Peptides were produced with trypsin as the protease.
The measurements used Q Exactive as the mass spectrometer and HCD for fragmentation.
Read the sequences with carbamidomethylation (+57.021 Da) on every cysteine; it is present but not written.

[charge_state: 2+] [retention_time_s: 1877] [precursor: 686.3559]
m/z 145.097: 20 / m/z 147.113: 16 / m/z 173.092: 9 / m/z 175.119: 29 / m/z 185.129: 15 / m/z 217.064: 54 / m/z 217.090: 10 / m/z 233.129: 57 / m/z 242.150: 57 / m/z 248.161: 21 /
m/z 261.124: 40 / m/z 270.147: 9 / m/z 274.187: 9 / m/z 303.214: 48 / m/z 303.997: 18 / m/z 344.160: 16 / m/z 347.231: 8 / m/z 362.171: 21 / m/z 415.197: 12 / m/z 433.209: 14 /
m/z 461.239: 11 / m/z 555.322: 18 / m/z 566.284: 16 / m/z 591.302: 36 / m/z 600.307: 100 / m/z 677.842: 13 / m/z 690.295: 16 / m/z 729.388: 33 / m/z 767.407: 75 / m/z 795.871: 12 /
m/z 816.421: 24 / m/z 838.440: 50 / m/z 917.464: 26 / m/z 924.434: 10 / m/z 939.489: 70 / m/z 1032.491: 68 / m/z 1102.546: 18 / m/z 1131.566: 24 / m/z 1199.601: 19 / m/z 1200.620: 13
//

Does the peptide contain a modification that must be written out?
No, none.

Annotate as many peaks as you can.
[(145.097, "a2"), (147.113, "y1"), (173.092, "b2"), (233.129, "internal-PY-CO"), (242.150, "a3"), (261.124, "internal-PY"), (270.147, "b3"), (344.160, "internal-PYT-H2O"), (347.231, "y3"), (362.171, "internal-PYT"), (415.197, "b4-H2O"), (433.209, "b4"), (461.239, "y9-H2O²⁺"), (555.322, "y5"), (591.302, "y11-H2O²⁺"), (600.307, "y11²⁺"), (677.842, "prec-NH3²⁺"), (767.407, "y7"), (838.440, "y8"), (939.489, "y9"), (1102.546, "y10"), (1199.601, "y11")]

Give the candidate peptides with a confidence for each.
TAPYTAPDHASLK (probable, 90%)

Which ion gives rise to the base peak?
m/z 600.307 is y11²⁺: the last 11 residues (PYTAPDHASLK), charge 2+.

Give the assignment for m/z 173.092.
Peak at m/z 173.092, assigned b2: the first 2 residues (TA), charge 1+.

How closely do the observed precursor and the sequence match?
Taking 686.3488 as the calculated m/z, the error equals +10.4 ppm.